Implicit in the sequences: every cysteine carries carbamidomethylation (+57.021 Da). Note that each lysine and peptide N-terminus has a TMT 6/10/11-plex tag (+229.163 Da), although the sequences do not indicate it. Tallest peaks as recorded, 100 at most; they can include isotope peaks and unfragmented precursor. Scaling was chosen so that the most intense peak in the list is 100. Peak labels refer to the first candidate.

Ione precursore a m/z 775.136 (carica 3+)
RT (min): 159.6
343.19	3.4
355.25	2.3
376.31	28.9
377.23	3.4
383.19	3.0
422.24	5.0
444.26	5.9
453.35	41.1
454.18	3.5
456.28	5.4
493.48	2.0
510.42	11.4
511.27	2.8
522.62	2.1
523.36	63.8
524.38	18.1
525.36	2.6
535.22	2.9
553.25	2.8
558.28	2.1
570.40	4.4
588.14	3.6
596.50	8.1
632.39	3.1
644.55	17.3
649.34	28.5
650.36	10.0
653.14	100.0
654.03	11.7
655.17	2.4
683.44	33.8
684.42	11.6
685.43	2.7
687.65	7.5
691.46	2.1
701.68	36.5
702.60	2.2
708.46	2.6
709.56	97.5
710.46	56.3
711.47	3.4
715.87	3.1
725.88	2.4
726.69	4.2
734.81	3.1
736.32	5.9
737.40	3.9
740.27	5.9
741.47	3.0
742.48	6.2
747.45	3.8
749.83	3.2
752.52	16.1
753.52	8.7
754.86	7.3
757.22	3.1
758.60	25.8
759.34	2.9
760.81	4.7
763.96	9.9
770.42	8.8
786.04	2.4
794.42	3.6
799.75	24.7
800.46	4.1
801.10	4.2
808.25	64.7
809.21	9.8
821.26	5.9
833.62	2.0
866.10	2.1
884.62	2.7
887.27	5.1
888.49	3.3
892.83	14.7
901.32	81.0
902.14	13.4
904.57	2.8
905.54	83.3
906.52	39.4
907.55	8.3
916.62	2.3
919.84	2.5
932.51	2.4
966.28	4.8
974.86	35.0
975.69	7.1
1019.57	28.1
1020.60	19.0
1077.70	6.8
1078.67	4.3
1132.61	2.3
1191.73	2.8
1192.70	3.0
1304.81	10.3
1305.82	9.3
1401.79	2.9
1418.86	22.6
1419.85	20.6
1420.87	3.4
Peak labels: y1 at 376.31 | y2 at 523.36 | y3 at 709.56 | y5 at 905.54 | y5++ at 453.35 | y6 at 1019.57 | y6++ at 510.42 | y7 at 1132.61 | b1 at 343.19 | b2 at 456.28 | b3 at 570.40 | b4 at 683.44 | b5 at 770.42 | b8 at 1077.70 | b9 at 1191.73 | b9++ at 596.50 | b10 at 1304.81 | b10++ at 653.14 | b11 at 1418.86 | b12++ at 758.60 | b13++ at 808.25 | b14++ at 901.32 | b15++ at 974.86 | y3-H2O at 691.46 | b5-H2O at 752.52 | y1 13C at 377.23 | y2 13C at 524.38 | b4 13C at 684.42 | y3 13C at 710.46 | y5 13C at 906.52 | y6 13C at 1020.60 | b8 13C at 1078.67 | b10 13C at 1305.82 | b11 13C at 1419.85
Peptide matches:
* ILNISPPLNLNPVWFK (secure, 99%)
Intensity explained: 71%
Backbone bonds with an ion: 13 of 15

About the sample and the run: Species sampled: Homo sapiens. Digestion: trypsin. The instrument in this experiment was Orbitrap Fusion Lumos; ions were fragmented by CID. Fragments were measured at unit resolution, so match them within 0.5 m/z.